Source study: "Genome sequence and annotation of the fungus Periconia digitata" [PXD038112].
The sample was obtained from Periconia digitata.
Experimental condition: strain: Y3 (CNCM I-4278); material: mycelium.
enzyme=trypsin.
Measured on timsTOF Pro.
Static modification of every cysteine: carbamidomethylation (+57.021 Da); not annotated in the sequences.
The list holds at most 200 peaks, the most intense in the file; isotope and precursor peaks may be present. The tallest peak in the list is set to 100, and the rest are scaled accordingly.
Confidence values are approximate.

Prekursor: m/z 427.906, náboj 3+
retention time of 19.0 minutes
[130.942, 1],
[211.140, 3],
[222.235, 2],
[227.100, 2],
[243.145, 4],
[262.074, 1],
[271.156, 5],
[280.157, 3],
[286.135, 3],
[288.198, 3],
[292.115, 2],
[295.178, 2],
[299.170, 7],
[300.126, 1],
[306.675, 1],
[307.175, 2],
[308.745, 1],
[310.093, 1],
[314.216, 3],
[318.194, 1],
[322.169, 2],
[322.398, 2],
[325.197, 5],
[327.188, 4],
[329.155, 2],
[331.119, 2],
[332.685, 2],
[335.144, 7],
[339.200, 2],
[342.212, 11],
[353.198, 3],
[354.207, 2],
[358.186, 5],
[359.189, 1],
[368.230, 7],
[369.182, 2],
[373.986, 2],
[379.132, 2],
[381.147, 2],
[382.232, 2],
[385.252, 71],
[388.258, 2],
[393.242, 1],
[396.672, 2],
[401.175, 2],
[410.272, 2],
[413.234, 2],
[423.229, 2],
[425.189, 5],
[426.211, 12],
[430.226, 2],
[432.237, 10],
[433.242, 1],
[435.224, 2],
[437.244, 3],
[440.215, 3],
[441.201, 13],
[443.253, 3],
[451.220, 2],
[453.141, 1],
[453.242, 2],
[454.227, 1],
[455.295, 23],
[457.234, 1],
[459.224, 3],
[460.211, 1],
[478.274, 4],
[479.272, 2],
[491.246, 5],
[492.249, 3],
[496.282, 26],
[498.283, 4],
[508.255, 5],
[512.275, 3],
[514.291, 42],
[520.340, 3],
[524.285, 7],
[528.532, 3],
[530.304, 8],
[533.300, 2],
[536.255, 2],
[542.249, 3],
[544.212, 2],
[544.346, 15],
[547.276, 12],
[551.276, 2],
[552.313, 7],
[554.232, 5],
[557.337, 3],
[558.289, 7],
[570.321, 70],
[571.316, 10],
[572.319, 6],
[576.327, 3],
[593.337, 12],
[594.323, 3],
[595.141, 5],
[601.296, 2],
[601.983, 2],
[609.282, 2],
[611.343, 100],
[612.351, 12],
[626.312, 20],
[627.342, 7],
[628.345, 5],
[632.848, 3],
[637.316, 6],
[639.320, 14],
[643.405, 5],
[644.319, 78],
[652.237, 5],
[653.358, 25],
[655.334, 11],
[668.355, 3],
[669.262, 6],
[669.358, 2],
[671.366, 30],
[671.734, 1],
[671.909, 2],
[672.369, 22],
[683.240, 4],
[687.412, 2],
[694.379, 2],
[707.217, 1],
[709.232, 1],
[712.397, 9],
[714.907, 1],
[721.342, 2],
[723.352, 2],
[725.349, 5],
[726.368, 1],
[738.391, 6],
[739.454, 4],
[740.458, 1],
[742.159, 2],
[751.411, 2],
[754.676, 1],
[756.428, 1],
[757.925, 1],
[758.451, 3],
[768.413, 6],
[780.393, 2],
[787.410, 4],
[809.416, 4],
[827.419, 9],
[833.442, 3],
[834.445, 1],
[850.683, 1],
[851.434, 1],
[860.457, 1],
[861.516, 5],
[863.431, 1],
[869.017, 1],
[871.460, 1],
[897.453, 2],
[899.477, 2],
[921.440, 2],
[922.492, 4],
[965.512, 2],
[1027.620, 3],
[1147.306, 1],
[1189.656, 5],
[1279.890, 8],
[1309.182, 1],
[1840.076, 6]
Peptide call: KNVLDTPEPLR - very high
Cleavages seen: 8 of 10 | Source protein: BAR domain-containing protein (PDIGIT_LOCUS10668, A0A9W4UKB9) | Protein positions: 306-316 | Order not shown by the fragments: K1-N2, L10-R11
Peak labels: int(PL) 211.140, int(PE) 227.100, b2+ 243.145, y2+ 288.198, a3+ 314.216, b6-H2O++ 327.188, b3+ 342.212, y3-NH3+ 368.230, y3+ 385.252, b4+ 455.295, y4-H2O+ 496.282, y4+ 514.291, b5-H2O+ 552.313, b5+ 570.321, y5-H2O+ 593.337, y5-NH3+ 594.323, y5+ 611.343, y5+ isotope 612.351, b6-H2O+ 653.358, b6+ 671.366, b6+ isotope 672.369, y6-H2O+ 694.379, y6+ 712.397, b7+ 768.413, y7-H2O+ 809.416, y7+ 827.419, b8+ 897.453, y8-H2O+ 922.492